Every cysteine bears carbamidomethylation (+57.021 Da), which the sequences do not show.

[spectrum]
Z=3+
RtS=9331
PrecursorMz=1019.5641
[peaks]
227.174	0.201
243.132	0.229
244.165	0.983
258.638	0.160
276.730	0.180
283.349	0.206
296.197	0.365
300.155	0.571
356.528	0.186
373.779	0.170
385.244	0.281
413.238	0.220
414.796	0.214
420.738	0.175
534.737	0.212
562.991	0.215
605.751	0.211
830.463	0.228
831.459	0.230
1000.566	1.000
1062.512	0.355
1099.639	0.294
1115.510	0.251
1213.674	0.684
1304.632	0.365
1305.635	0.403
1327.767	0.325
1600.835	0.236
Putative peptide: IEGITAEFSNLELLSLINVGLTSVADIPK
Chance of being right: 90%
Calculated mass: 3055.6693 Da
Mass error: +0.4 ppm
Matched intensity: 66%
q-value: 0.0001
Neutral mass: 3055.670 Da
Order taken from the database: I1-E2, T5-N10, L11-E12, L13-I17, G20-L21, T22-I27, P28-K29
Fragment assignments:
m/z 227.174: internal-LL
m/z 243.132: b2
m/z 244.165: y2
m/z 300.155: b3
m/z 385.244: a4
m/z 413.238: b4
m/z 830.463: y8
m/z 831.459: y8 iso1
m/z 1000.566: y10
m/z 1062.512: b10
m/z 1099.639: y11
m/z 1213.674: y12
m/z 1304.632: b12
m/z 1305.635: b12 iso1

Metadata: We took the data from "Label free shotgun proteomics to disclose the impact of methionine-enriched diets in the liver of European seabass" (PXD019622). The sample analysed here came from Dicentrarchus labrax. Sample details: material: liver; time: 85 days of feeding. The digestion used trypsin. Source instrument: Q Exactive.